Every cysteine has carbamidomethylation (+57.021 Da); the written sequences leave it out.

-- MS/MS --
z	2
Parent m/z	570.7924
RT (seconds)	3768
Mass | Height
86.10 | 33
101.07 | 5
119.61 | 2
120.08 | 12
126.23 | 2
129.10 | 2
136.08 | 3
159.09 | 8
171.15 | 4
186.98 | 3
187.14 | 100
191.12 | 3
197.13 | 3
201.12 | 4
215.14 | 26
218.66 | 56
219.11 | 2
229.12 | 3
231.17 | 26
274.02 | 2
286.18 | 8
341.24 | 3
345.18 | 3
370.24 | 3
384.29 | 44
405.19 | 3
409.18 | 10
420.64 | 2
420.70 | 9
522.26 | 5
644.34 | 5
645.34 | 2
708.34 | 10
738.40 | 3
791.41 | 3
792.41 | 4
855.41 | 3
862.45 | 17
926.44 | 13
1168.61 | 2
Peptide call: TIAFWLM[Oxidation]DK
ID confidence: 0.99
Modified residues: oxidation on M7 | Monoisotopic mass: 1139.5685 Da | Mass error: +1.5 ppm | Cleavages seen: 5 of 8 | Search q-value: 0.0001 | Neutral mass: 1139.570 Da | Stretches of unproven order: T1-I2, M7-K9
Peak annotations: 187.14 [a2], 86.10 [L/I immonium], 215.14 [b2], 862.45 [y7-CH4SO], 926.44 [y7], 120.08 [F immonium], 708.34 [y5], 409.18 [y3], 159.09 [W immonium], 286.18 [b3], 522.26 [y4], 644.34 [y5-CH4SO], 345.18 [y3-CH4SO], 405.19 [int. AFW], 791.41 [y6-CH4SO], 197.13 [b2-H2O], 191.12 [int. AF-CO], 855.41 [y6], 129.10 [y1-H2O], 219.11 [int. AF]

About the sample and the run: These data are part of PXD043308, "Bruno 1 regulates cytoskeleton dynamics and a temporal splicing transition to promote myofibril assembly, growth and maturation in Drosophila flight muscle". The biological source of the sample is Drosophila melanogaster. Recorded for this sample: material: flight muscle. Enzymatic digestion was performed using trypsin. Measured on Q Exactive HF (HCD).